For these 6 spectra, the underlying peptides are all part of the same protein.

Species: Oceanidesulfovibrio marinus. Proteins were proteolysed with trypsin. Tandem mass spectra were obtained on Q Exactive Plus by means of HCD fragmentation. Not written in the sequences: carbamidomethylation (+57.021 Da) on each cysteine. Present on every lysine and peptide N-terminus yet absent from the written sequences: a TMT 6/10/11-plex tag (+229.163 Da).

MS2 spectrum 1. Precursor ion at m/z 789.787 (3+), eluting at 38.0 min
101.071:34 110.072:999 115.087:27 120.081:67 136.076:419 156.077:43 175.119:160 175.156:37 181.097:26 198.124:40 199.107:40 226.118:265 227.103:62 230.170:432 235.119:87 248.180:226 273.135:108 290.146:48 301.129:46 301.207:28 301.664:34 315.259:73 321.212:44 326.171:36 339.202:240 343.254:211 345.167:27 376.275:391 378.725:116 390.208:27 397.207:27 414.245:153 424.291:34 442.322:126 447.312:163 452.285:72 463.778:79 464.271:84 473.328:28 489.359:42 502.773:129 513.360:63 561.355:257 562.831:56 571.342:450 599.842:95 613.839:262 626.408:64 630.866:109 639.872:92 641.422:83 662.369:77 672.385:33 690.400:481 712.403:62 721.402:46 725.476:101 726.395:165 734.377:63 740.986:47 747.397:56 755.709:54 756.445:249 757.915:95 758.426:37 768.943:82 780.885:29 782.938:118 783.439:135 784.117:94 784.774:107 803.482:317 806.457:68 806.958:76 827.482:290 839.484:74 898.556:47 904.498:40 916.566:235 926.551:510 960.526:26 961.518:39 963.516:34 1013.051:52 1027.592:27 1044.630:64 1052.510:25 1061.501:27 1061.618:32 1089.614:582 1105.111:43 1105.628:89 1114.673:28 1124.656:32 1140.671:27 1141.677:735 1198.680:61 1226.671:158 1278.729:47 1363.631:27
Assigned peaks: 101.07 -> Q immonium; 110.07 -> H immonium; 136.08 -> Y immonium; 198.12 -> int(PQ-CO); 226.12 -> int(PQ); 230.17 -> intact tag; 235.12 -> int(HP); 273.14 -> int(YH-CO); 301.13 -> int(YH); 315.26 -> a1; 339.20 -> int(PQL); 343.25 -> b1; 376.28 -> y1; 442.32 -> b2; 447.31 -> y2; 452.29 -> int(PQLI); 513.36 -> b3; 561.36 -> y3; 562.83 -> y8-NH3^2; 571.34 -> y8^2; 613.84 -> b9^2; 630.87 -> y9-H2O^2; 639.87 -> y9^2; 641.42 -> b4; 662.37 -> b10^2; 672.39 -> y4-H2O; 690.40 -> y4; 712.40 -> y10-H2O^2; 721.40 -> y10^2; 726.40 -> b11^2; 756.45 -> b5; 782.94 -> b12^2; 783.44 -> b12^2 iso1; 784.12 -> p-NH3^3; 803.48 -> y5; 806.46 -> y12^2; 806.96 -> y12^2 iso1; 827.48 -> b6; 839.48 -> b13^2; 898.56 -> y6-H2O; 916.57 -> y6; 926.55 -> b7; 963.52 -> y15^2; 1013.05 -> y16^2; 1027.59 -> y7-NH3; 1044.63 -> y7; 1061.62 -> a8; 1089.61 -> b8; 1124.66 -> y8-NH3; 1141.68 -> y8; 1198.68 -> a9; 1226.67 -> b9; 1278.73 -> y9
ID: IVAQDAVYHPQLIENAK
Reliability: almost certain

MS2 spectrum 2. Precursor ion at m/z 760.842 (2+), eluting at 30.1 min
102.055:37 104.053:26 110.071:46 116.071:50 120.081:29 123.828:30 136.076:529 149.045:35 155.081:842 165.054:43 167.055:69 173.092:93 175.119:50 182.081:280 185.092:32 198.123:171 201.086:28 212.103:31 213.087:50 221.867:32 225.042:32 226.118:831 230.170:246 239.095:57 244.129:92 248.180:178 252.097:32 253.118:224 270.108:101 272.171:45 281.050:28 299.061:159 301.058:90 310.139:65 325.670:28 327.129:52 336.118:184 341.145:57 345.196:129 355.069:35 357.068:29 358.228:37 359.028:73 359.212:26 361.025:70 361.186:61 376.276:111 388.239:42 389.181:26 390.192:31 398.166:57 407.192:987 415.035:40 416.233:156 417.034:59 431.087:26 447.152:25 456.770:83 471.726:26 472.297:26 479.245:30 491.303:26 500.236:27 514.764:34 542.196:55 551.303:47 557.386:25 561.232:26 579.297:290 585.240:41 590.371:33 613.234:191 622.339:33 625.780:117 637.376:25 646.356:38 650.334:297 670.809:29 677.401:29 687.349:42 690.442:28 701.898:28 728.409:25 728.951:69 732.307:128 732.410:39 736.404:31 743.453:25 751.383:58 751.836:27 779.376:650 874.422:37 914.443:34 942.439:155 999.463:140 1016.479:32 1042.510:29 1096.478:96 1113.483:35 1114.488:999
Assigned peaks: 102.06 -> E immonium; 136.08 -> Y immonium; 155.08 -> int(PG); 173.09 -> int(AE-CO); 182.08 -> y1; 185.09 -> int(DP-CO); 201.09 -> int(AE); 213.09 -> int(DP); 226.12 -> int(PGA); 230.17 -> intact tag; 253.12 -> y2; 270.11 -> int(GDP); 310.14 -> y3; 327.13 -> int(GDPG); 336.12 -> int(YGD); 341.15 -> int(DPGA); 345.20 -> b1; 388.24 -> a2; 389.18 -> y4-H2O; 407.19 -> y4; 416.23 -> b2; 551.30 -> a3; 561.23 -> y6-H2O; 579.30 -> b3; 622.34 -> a4; 650.33 -> b4; 751.38 -> a5; 751.84 -> p-H2O^2; 779.38 -> b5; 914.44 -> a6; 942.44 -> b6; 999.46 -> b7; 1096.48 -> b8-H2O; 1114.49 -> b8
ID: DAYAEYGDPGAY
Reliability: almost certain

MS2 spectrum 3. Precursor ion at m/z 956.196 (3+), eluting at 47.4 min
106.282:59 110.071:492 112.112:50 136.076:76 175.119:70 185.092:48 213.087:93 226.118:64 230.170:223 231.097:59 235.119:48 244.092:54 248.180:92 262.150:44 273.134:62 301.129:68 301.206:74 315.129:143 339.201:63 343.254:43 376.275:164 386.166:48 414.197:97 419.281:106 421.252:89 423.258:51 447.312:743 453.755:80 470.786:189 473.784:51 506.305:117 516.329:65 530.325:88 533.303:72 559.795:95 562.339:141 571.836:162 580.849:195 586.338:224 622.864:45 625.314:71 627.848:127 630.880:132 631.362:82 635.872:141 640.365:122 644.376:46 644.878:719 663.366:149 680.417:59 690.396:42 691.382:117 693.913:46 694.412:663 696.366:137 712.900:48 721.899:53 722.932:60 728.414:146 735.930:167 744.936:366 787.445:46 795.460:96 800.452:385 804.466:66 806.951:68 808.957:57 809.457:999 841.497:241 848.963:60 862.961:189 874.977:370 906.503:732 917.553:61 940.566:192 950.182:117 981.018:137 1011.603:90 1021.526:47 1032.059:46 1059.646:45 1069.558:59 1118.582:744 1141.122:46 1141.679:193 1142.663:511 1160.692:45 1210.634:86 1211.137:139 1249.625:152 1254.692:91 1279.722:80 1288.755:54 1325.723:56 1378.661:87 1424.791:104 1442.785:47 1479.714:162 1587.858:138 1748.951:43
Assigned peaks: 110.07 -> H immonium; 136.08 -> Y immonium; 230.17 -> intact tag; 301.21 -> b1; 315.13 -> int(AQD); 339.20 -> int(PQL); 376.28 -> y1; 386.17 -> int(AQDA); 414.20 -> int(VAQD); 447.31 -> y2; 562.34 -> y3; 571.84 -> y8^2; 586.34 -> b4; 631.36 -> y9-H2O^2; 640.37 -> y9^2; 691.38 -> y4; 721.90 -> y10^2; 728.41 -> b6; 787.45 -> y5-NH3; 804.47 -> y5; 806.95 -> y12^2; 841.50 -> b7; 862.96 -> b15^2; 917.55 -> y6; 940.57 -> b8; 950.18 -> p-H2O^3; 1011.60 -> b9; 1032.06 -> b18^2; 1141.12 -> y19^2; 1142.66 -> y8; 1210.63 -> b21^2; 1211.14 -> b21^2 iso1; 1254.69 -> b11; 1279.72 -> y9; 1325.72 -> b12; 1424.79 -> b13; 1442.79 -> y10; 1587.86 -> b14
ID: AGIDAAIVAQDAVYHPQLIEN(+0.98)AK
Reliability: almost certain

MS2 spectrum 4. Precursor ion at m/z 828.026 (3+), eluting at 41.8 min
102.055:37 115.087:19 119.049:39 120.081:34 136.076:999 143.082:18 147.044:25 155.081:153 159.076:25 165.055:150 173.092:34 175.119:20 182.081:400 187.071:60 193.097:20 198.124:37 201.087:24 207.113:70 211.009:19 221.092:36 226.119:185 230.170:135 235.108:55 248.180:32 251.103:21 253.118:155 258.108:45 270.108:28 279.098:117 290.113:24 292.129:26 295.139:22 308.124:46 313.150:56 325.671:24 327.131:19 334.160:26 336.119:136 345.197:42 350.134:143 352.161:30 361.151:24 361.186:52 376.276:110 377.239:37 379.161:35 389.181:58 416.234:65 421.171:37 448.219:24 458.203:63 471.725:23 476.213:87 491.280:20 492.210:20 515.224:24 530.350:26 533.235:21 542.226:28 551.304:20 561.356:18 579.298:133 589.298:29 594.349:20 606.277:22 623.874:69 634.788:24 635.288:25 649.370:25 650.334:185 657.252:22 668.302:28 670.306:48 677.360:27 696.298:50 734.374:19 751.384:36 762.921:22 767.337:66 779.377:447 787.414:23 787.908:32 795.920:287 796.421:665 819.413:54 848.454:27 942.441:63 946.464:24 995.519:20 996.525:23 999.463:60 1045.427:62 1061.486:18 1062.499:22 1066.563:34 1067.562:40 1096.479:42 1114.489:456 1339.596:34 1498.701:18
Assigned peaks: 102.06 -> E immonium; 115.09 -> int(AA-CO); 136.08 -> Y immonium; 143.08 -> int(AA); 155.08 -> int(PG); 159.08 -> int(DA-CO); 173.09 -> int(AE-CO); 182.08 -> y1; 187.07 -> int(DA); 193.10 -> int(YG-CO); 201.09 -> int(AE); 221.09 -> int(YG); 226.12 -> int(PGA); 230.17 -> intact tag; 235.11 -> y2-H2O; 251.10 -> int(YS); 253.12 -> y2; 258.11 -> int(DAA); 270.11 -> int(GDP); 279.10 -> int(YD); 290.11 -> int(YSG-H2O); 292.13 -> int(GAY); 308.12 -> int(YSG); 327.13 -> int(GDPG); 336.12 -> int(YGD); 345.20 -> b1; 350.13 -> int(EYG); 379.16 -> int(GAYS); 389.18 -> int(PGAY); 416.23 -> b2; 421.17 -> y4-H2O; 476.21 -> int(PGAYS); 533.24 -> int(PGAYSG); 551.30 -> a3; 579.30 -> b3; 650.33 -> b4; 751.38 -> a5; 779.38 -> b5; 942.44 -> b6; 999.46 -> b7; 1096.48 -> b8-H2O; 1114.49 -> b8; 1339.60 -> b11
ID: DAYAEYGDPGAYSGYAYDAAY
Reliability: almost certain

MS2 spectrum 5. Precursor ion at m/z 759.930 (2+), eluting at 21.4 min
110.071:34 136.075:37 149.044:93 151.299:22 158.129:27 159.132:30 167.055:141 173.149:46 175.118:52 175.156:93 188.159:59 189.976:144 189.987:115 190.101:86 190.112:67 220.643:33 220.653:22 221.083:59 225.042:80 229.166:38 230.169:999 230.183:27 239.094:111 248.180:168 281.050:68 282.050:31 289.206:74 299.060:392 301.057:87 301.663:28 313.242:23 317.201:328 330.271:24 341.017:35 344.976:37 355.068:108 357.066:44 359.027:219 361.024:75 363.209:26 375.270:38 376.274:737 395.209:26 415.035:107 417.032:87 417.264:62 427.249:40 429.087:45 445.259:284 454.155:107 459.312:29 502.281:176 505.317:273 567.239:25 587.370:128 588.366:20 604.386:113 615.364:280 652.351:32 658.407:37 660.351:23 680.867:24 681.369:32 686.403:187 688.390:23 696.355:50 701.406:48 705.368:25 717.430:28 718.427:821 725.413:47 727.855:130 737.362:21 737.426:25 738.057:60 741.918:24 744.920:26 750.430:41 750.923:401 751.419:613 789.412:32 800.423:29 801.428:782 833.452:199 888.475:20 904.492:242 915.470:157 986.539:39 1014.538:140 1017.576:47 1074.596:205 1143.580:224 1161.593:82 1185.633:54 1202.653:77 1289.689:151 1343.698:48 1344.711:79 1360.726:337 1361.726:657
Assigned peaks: 230.17 -> intact tag; 289.21 -> a1; 317.20 -> b1; 376.27 -> y1; 417.26 -> a2; 427.25 -> b2-H2O; 445.26 -> b2; 502.28 -> b3; 505.32 -> y2; 587.37 -> a4; 604.39 -> y3; 615.36 -> b4; 658.41 -> a5; 686.40 -> b5; 701.41 -> y4-NH3; 718.43 -> y4; 750.92 -> p-H2O^2; 751.42 -> p-NH3^2; 801.43 -> b6; 833.45 -> y5; 904.49 -> y6; 915.47 -> b7; 986.54 -> a8; 1014.54 -> b8; 1017.58 -> y7; 1074.60 -> y8; 1143.58 -> b9; 1185.63 -> y9-NH3; 1202.65 -> y9
ID: SQGLADNVEK
Reliability: almost certain

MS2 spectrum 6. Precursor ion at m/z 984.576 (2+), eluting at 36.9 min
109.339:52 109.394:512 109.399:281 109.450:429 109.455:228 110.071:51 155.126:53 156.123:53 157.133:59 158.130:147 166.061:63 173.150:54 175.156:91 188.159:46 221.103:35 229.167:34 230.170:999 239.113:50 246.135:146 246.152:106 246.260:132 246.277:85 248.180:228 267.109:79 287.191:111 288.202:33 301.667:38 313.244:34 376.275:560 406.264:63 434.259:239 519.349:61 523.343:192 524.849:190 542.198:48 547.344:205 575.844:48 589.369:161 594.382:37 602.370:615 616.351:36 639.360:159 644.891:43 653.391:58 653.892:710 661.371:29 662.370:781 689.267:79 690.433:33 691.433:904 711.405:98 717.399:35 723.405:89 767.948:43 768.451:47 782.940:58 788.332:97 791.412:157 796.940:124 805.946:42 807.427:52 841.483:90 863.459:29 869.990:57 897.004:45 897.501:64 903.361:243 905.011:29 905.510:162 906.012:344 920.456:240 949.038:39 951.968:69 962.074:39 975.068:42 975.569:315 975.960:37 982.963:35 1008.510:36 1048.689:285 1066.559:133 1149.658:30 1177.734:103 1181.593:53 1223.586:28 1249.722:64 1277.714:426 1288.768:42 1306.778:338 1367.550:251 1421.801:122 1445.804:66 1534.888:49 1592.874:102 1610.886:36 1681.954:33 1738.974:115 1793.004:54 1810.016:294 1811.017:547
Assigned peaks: 230.17 -> intact tag; 287.19 -> b1; 376.28 -> y1; 406.26 -> a2; 434.26 -> b2; 519.35 -> a3; 523.34 -> y2; 524.85 -> y5^2; 547.34 -> b3; 589.37 -> y6^2; 594.38 -> y3; 616.35 -> int(EEK); 639.36 -> b7^2; 644.89 -> y7-H2O^2; 653.89 -> y7^2; 662.37 -> b4; 691.43 -> y4; 711.41 -> y8^2; 723.41 -> b9^2; 767.95 -> y9^2; 768.45 -> y9^2 iso1; 791.41 -> b5; 796.94 -> b10^2; 841.48 -> y10^2; 920.46 -> b6; 975.57 -> p-H2O^2; 1048.69 -> y5; 1177.73 -> y6; 1249.72 -> a7; 1277.71 -> b7; 1288.77 -> y7-H2O; 1306.78 -> y7; 1421.80 -> y8; 1445.80 -> b9; 1534.89 -> y9; 1592.87 -> b10; 1681.95 -> y10
ID: GFIDEEKPAFK
Reliability: almost certain

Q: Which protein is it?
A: Branched-chain amino acid ABC transporter substrate-binding protein (DQK91_04950, A0A6P1ZNW6).

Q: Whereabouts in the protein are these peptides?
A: SQGLADNVEK (177-186), AGIDAAIVAQDAVYHPQLIENAK (243-265), IVAQDAVYHPQLIENAK (249-265), GFIDEEKPAFK (276-286), DAYAEYGDPGAY (290-301), DAYAEYGDPGAYSGYAYDAAY (290-310).

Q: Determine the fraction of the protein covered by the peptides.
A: Coverage 17% (65/377 residues).